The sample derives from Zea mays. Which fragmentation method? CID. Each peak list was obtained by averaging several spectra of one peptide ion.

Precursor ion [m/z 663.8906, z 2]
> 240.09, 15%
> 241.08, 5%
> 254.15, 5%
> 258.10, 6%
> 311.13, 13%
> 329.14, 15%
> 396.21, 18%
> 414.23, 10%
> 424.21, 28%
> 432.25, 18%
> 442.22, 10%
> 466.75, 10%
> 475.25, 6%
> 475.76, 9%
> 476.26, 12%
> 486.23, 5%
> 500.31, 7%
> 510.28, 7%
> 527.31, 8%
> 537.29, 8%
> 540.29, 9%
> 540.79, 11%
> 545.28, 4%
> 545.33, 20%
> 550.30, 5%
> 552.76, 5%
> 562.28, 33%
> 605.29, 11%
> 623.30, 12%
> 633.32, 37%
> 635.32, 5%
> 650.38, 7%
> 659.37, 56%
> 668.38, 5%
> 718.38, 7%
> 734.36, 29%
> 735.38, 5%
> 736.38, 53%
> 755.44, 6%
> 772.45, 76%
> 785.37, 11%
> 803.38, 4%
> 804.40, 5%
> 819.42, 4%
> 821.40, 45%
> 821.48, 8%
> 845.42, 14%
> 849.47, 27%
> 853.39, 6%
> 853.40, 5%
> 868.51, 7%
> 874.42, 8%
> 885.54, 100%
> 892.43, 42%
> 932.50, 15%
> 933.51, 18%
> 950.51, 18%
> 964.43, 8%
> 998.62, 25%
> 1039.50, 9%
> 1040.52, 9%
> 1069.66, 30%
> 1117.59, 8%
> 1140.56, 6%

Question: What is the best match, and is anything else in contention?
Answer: EQAILLNLGSLR (very strong, 99%)

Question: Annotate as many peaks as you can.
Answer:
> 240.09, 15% [b2-18]
> 241.08, 5% [b2-17]
> 254.15, 5% [n/a]
> 258.10, 6% [b2]
> 311.13, 13% [b3-18]
> 329.14, 15% [b3]
> 396.21, 18% [n/a]
> 414.23, 10% [a4]
> 424.21, 28% [b4-18]
> 432.25, 18% [y4]
> 442.22, 10% [b4]
> 466.75, 10% [n/a]
> 475.25, 6% [n/a]
> 475.76, 9% [n/a]
> 476.26, 12% [n/a]
> 486.23, 5% [n/a]
> 500.31, 7% [n/a]
> 510.28, 7% [n/a]
> 527.31, 8% [n/a]
> 537.29, 8% [b5-18]
> 540.29, 9% [n/a]
> 540.79, 11% [n/a]
> 545.28, 4% [n/a]
> 545.33, 20% [y5]
> 550.30, 5% [n/a]
> 552.76, 5% [n/a]
> 562.28, 33% [n/a]
> 605.29, 11% [n/a]
> 623.30, 12% [n/a]
> 633.32, 37% [n/a]
> 635.32, 5% [n/a]
> 650.38, 7% [b6-18]
> 659.37, 56% [y6]
> 668.38, 5% [b6]
> 718.38, 7% [n/a]
> 734.36, 29% [n/a]
> 735.38, 5% [n/a]
> 736.38, 53% [n/a]
> 755.44, 6% [y7-17]
> 772.45, 76% [y7]
> 785.37, 11% [n/a]
> 803.38, 4% [n/a]
> 804.40, 5% [n/a]
> 819.42, 4% [n/a]
> 821.40, 45% [n/a]
> 821.48, 8% [n/a]
> 845.42, 14% [n/a]
> 849.47, 27% [n/a]
> 853.39, 6% [n/a]
> 853.40, 5% [n/a]
> 868.51, 7% [y8-17]
> 874.42, 8% [n/a]
> 885.54, 100% [y8]
> 892.43, 42% [n/a]
> 932.50, 15% [n/a]
> 933.51, 18% [n/a]
> 950.51, 18% [n/a]
> 964.43, 8% [n/a]
> 998.62, 25% [y9]
> 1039.50, 9% [n/a]
> 1040.52, 9% [n/a]
> 1069.66, 30% [y10]
> 1117.59, 8% [n/a]
> 1140.56, 6% [n/a]

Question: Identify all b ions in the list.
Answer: b2, b3, b4 and b6.

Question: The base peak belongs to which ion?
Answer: The peak at m/z 885.54 is assigned to y8, which represents the last 8 residues (LLNLGSLR), charge 1+.

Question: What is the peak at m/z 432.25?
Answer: The peak at m/z 432.25 comes from y4, that is, the last 4 residues (GSLR), charge 1+.